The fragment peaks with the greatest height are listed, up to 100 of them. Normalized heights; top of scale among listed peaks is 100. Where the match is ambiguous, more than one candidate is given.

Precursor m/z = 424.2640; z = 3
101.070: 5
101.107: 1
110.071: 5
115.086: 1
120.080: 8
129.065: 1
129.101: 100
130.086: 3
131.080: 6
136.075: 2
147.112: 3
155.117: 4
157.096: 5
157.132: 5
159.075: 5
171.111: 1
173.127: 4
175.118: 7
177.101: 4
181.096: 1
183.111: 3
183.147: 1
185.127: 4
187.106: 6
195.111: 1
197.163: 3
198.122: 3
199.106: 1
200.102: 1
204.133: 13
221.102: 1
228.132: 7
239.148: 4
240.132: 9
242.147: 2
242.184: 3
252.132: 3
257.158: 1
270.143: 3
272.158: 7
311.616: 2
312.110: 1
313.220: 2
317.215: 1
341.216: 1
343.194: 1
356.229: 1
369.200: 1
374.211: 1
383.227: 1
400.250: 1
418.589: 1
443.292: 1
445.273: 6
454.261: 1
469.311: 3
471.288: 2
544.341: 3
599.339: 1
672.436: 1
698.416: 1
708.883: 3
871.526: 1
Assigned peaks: y2 at 204.133, y3 at 317.215, y5 at 445.273, y6 at 544.341, y7 at 672.436, y9 at 871.526, b4 at 400.250, b5 at 471.288, b6 at 599.339, y2-NH3 at 187.106, b2-H2O at 198.122, b2-NH3 at 199.106, b3-NH3 at 270.143, b4-NH3 at 383.227, b5-NH3 at 454.261, a1 at 101.107, a5 at 443.292, precursor-NH3 3+ at 418.589, Imm-Q at 101.070
Possible sequences:
1. KSALAQKVGALKG [high, 99%]
Modified residues: none; Calculated monoisotopic mass: 1269.7769 Da; Mass error: -5.3 ppm; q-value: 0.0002; Protein: Small ribosomal subunit protein bS20 (rpsT, Q9RDM3); Neutral mass: 1269.770 Da

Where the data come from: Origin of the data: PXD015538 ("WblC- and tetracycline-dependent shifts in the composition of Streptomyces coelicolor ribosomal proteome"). Organism of origin: Streptomyces coelicolor A3(2). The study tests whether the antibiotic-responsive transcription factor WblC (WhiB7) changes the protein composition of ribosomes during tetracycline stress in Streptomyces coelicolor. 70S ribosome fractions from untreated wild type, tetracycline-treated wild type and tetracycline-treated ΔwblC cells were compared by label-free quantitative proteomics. YEME cultures treated with 0.25 µg/ml tetracycline for 2 h; 70S ribosomes purified by sucrose gradient, urea denatured, reduced, alkylated, trypsin digested, C18 cleaned; nanoLC C18 100 min gradient, Q Exactive HCD, label-free quantification in MaxQuant. Recorded for this sample: strain: A3(2); material: 70S ribosome fraction; genotype: wild type; treatment: untreated. The protease used was trypsin. Fragmentation: HCD; instrument: Q Exactive.